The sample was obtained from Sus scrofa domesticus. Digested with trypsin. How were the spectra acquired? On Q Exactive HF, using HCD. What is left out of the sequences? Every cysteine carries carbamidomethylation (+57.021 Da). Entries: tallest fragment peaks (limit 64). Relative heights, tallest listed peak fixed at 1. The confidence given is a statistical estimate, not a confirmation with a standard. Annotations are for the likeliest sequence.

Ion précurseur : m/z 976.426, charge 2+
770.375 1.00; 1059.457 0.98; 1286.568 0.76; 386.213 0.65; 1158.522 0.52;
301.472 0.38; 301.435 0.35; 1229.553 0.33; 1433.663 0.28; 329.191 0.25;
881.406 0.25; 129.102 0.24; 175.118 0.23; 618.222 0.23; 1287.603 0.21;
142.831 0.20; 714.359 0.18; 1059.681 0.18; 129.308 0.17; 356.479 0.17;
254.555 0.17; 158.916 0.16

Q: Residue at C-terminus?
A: Arginine (R)

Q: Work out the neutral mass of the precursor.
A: 1950.837 Da; that is (m/z − 1.00728) times 2.

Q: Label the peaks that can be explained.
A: 770.375 y(8), 1059.457 y(10), 1286.568 y(13), 386.213 y(4), 1158.522 y(11), 1229.553 y(12), 329.191 y(3), 881.406 y(9)-H2O, 175.118 y(1)

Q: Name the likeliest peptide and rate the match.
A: GMLCGFGAVCEPSAEGPGR 0.99